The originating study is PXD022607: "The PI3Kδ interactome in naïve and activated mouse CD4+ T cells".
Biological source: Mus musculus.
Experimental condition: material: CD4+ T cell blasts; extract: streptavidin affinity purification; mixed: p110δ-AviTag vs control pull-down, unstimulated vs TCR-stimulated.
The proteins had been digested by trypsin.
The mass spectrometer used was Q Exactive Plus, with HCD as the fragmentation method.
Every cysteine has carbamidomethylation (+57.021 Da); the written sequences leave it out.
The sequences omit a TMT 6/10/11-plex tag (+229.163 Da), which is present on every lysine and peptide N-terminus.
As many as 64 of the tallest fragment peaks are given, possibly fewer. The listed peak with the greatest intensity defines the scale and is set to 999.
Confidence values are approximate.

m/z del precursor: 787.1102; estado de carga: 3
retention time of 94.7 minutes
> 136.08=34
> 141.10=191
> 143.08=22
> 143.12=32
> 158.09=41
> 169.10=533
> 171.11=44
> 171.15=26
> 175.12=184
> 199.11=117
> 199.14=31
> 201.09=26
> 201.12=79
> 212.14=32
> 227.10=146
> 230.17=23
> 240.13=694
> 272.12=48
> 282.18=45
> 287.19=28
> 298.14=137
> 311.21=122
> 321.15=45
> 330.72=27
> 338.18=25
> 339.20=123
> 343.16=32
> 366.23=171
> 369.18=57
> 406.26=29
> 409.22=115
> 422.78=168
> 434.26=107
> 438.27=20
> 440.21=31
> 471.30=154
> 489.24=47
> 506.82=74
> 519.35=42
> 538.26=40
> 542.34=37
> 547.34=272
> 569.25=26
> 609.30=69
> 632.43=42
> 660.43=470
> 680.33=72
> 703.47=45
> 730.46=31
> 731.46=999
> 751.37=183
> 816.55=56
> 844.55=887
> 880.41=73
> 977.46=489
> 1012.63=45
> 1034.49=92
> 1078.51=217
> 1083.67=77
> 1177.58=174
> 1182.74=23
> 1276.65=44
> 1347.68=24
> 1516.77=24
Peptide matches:
* GFLLALPAAVVTPEAAAEAYR, probability 99%
Mass error: -2.6 ppm
Bond coverage: 19 of 20
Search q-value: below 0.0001
Organism: Mus musculus
Measured neutral mass: 2358.309 Da
Interpreted peaks: {"y1": 175.12, "y2": 338.18, "y3": 409.22, "y4": 538.26, "y5": 609.30, "y6": 680.33, "y7": 751.37, "y8": 880.41, "y9": 977.46, "y9 2+": 489.24, "y10": 1078.51, "y11": 1177.58, "y12": 1276.65, "y13": 1347.68, "b1": 287.19, "b2": 434.26, "b3": 547.34, "b4": 660.43, "b5": 731.46, "b6": 844.55, "b8": 1012.63, "b9": 1083.67, "b10": 1182.74, "y1-NH3": 158.09, "y2-NH3": 321.15, "a2": 406.26, "a3": 519.35, "a4": 632.43, "a5": 703.47, "a6": 816.55, "int(PA-CO)": 141.10, "int(AA)": 143.08, "int(AV-CO)": 143.12, "int(PA)": 169.10, "int(AV)": 171.11, "int(VV-CO)": 171.15, "int(TP)": 199.11, "int(VV)": 199.14, "int(EA)": 201.09, "int(VT)": 201.12, "int(PE)": 227.10, "int(PAA)": 240.13, "int(EAA)": 272.12, "int(ALP)": 282.18, "int(PEA)": 298.14, "int(PAAV)": 339.20, "int(EAAA)": 343.16, "int(PEAA)": 369.18, "int(PAAVV)": 438.27, "int(PEAAA)": 440.21, "int(PEAAAE)": 569.25, "imm(Y)": 136.08, "whole tag": 230.17}